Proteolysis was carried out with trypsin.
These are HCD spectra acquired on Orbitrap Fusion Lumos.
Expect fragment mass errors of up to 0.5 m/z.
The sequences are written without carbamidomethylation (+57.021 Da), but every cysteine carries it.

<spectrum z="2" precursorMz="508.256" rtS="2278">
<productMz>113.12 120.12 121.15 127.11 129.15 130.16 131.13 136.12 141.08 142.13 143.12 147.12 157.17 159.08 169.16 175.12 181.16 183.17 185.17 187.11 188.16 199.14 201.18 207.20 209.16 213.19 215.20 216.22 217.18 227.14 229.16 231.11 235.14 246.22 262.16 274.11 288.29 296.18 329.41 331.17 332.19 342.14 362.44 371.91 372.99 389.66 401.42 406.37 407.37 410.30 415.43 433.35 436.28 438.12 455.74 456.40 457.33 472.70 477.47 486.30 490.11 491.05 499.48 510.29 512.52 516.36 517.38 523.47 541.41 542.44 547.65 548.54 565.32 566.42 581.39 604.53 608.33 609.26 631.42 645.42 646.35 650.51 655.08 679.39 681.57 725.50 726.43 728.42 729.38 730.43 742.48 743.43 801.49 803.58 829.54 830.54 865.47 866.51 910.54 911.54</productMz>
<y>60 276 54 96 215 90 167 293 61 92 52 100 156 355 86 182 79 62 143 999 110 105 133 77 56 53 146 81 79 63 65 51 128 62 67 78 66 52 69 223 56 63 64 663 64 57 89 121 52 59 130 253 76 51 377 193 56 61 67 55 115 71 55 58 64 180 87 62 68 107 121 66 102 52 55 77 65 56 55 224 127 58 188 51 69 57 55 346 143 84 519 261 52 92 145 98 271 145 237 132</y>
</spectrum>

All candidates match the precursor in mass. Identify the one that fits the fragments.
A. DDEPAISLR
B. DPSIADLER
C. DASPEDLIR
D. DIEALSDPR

C, i.e. DASPEDLIR.

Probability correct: 0.99
Peaks accounted for: 175.12 = y1 | 288.29 = y2 | 401.42 = y3 | 516.36 = y4 | 645.42 = y5 | 742.48 = y6 | 371.91 = y6(2+) | 829.54 = y7 | 415.43 = y7(2+) | 187.11 = b2 | 274.11 = b3 | 728.42 = b7 | 157.17 = y1-H2O | 725.50 = y6-NH3 | 169.16 = b2-H2O | 159.08 = a2 | 246.22 = a3 | 729.38 = b7 13C | 743.43 = y6 13C | 830.54 = y7 13C